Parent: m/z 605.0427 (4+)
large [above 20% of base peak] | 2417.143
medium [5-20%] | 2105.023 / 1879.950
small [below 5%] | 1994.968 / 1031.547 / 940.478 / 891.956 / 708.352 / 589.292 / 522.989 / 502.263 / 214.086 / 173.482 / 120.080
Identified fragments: 502.26: y(4), 1031.55: y(9), 891.96: y(15)^2+, 1879.95: y(16) +P, 940.48: y(16)^2+, 1994.97: y(17) +D, 708.35: y(18)^3+ +Q, 2105.02: y(18)-H2O, 2417.14: prec, 120.08: imm. F
Suggested sequence: FM[Oxidation]QDPDEEHLKKSSQVPRTE [fairly high, 90%]
Mods: oxidation on M2 | Elemental formula: C102H161N29O37S | Theoretical neutral mass: 2416.1329 Da | Matched intensity: 93% | Taxon: Homo sapiens | Order not shown by the fragments: F1-M2, D6-K11, K12-V16, P17-E20

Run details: Species of origin: Homo sapiens. Sample details: run type: fraction series; strain: SK-N-MC expressing HLA-A*02:01; material: cells; health: Ewing sarcoma; treatment: untreated; extract: HLA class I peptides (bb7.2 immunoprecipitation); fraction: 3. Digestion protocol: none (no protease). Tandem mass spectra were obtained on Orbitrap Fusion.